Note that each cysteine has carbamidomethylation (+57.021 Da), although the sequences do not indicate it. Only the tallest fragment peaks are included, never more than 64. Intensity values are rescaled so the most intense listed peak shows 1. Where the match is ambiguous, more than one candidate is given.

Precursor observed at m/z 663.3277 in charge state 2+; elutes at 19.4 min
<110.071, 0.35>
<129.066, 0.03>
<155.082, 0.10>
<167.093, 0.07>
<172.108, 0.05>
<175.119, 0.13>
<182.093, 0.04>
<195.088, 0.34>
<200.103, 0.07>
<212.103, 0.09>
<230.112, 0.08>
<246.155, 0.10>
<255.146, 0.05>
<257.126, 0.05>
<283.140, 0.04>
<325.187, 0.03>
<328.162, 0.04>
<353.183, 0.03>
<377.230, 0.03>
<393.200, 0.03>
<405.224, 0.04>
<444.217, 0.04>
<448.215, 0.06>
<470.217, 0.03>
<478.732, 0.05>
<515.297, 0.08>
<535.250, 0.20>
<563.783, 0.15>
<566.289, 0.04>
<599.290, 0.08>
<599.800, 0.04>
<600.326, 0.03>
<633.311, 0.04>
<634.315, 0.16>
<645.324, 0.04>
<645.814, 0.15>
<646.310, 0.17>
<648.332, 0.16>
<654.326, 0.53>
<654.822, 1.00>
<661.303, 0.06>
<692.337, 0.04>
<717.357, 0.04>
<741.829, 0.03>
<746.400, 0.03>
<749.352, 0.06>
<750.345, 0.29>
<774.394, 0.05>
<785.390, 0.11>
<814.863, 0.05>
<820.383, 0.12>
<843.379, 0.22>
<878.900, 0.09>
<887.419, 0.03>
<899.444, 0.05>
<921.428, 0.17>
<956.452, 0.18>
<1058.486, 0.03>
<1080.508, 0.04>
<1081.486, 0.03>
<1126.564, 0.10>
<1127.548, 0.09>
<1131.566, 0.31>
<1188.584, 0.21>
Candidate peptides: {"HGPLTADGTTEAR": "highly likely"}
PTMs: none
Error: +2.8 ppm
Matched intensity: 39%
Bond coverage: 8 of 12
Taxon: Homo sapiens
Measured neutral mass: 1324.641 Da
Fragment ions: immonium H at 110.07; internal GP at 155.08; a2 at 167.09; y1 at 175.12; b2 at 195.09; y2 at 246.16; a4 at 377.23; b4 at 405.22; y11++ at 566.29; y6 at 634.32; prec-H2O++ at 654.33; b7 at 692.34; b8 at 749.35; y8 at 820.38; y9 at 921.43; b11 at 1080.51; y11 at 1131.57; y12 at 1188.58
Further peaks fit a co-eluting peptide: QAGLGNHLSGSER [z=2] - b2 at 200.10; b3 at 257.13; y4 at 448.22; y5 at 535.25; y6 at 648.33; y7 at 785.39; y9 at 956.45; y11 at 1126.56

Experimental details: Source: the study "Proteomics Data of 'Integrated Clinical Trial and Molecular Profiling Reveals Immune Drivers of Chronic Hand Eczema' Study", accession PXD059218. Species: Homo sapiens. Recorded for this sample: material: skin. Cleaved with trypsin. MS2 spectra: HCD, acquired on Orbitrap Exploris 480.